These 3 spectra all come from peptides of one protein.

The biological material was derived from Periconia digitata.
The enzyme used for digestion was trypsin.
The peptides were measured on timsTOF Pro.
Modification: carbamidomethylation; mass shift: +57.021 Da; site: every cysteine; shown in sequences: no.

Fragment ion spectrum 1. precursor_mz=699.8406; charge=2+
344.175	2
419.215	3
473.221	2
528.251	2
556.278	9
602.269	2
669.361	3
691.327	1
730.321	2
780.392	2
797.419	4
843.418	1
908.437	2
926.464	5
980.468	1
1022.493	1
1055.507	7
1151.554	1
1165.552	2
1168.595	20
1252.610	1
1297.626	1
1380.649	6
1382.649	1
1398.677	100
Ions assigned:
1398.677 → precursor
1168.595 → y10
556.278 → y5
1055.507 → y9
926.464 → y8
797.419 → y7
669.361 → y6
419.215 → y4
473.221 → b4
780.392 → y7-NH3
528.251 → y9^2
908.437 → y8-H2O
344.175 → b3
1165.552 → b10
602.269 → b5
730.321 → b6
843.418 → b7
980.468 → b8
691.327 → precursor-NH3^2
1151.554 → y10-NH3
1297.626 → y11
First choice: TELEEQLHNASK
Assignment confidence: 0.99

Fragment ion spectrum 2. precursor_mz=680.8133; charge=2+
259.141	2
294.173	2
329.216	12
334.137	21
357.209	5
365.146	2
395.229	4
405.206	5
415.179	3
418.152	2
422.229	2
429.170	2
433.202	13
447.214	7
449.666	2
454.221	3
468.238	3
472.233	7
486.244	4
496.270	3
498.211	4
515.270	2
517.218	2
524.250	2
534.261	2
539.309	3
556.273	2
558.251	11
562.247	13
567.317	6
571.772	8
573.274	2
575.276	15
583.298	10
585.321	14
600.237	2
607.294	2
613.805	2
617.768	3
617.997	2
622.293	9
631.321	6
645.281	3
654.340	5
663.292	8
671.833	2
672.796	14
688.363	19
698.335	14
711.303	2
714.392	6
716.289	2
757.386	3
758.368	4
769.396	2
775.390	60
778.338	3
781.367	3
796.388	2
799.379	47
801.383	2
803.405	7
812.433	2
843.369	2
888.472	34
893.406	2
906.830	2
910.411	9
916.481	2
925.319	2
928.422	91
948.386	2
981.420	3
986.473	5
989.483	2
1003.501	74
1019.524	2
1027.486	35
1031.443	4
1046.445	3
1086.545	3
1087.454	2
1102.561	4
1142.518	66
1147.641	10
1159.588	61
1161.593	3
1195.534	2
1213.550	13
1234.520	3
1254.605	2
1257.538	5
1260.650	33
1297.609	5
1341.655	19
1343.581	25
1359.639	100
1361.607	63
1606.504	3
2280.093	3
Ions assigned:
928.422 → y8
1142.518 → y10
799.379 → y7
1027.486 → y9
334.137 → b3
698.335 → y6
1213.550 → y11
562.247 → b5
433.202 → b4
583.298 → y5
910.411 → y8-H2O
571.772 → y10^2
663.292 → b6
395.229 → y3
781.367 → y7-H2O
415.179 → int. ADVE
496.270 → y4
645.281 → b6-H2O
778.338 → b7
607.294 → y11^2
1195.534 → y11-H2O
948.386 → b9-H2O
First choice: FADVETDSTTFK
Assignment confidence: 0.99
Probable co-eluting peptide: VTGVDLSLQNGEK, 2+, precursor 680.36. Ions: b4 357.209, y4 447.214, y5 575.276, b6 585.321, y6 688.363, y7 775.390, y8 888.472, y9 1003.501, y10 1102.561, y11 1159.588

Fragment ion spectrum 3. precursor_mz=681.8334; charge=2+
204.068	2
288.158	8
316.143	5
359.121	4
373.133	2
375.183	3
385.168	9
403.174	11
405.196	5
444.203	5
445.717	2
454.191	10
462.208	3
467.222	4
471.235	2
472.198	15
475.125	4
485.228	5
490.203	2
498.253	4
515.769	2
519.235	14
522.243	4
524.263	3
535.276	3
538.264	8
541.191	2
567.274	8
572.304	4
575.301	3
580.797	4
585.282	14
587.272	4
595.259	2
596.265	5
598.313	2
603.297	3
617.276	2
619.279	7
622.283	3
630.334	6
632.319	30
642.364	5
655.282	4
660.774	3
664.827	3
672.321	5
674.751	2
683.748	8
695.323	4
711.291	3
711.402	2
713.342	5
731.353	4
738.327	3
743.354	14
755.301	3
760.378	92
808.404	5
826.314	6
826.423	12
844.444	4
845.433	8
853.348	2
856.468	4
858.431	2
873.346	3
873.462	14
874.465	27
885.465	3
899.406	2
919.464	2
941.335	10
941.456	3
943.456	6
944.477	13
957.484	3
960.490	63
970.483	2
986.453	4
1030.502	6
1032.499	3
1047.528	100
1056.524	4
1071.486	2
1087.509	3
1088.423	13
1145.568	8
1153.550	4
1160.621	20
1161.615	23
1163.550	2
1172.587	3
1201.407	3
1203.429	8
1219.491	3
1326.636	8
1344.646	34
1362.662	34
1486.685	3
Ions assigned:
1047.528 → y9
760.378 → y6
960.490 → y8
1362.662 → precursor
632.319 → y5
1161.615 → y10 isotope
1160.621 → y10
472.198 → b5-H2O
585.282 → b6-H2O
519.235 → y4
873.462 → y7
743.354 → y6-NH3
826.423 → b8-H2O
403.174 → b4
385.168 → b4-H2O
288.158 → a3
943.456 → y8-NH3
1030.502 → y9-NH3
405.196 → y3
713.342 → b7-H2O
316.143 → b3
731.353 → b7
572.304 → y10-NH3^2
580.797 → y10^2
844.444 → b8
603.297 → b6
1087.509 → b10
375.183 → a4
575.301 → a6
524.263 → y9^2
941.456 → b9-NH3
490.203 → b5
373.133 → int. NEE
First choice: SDLSSIQINEEK
Assignment confidence: 0.99

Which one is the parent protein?
Uncharacterized protein (PDIGIT_LOCUS12664, A0A9W4UPK0).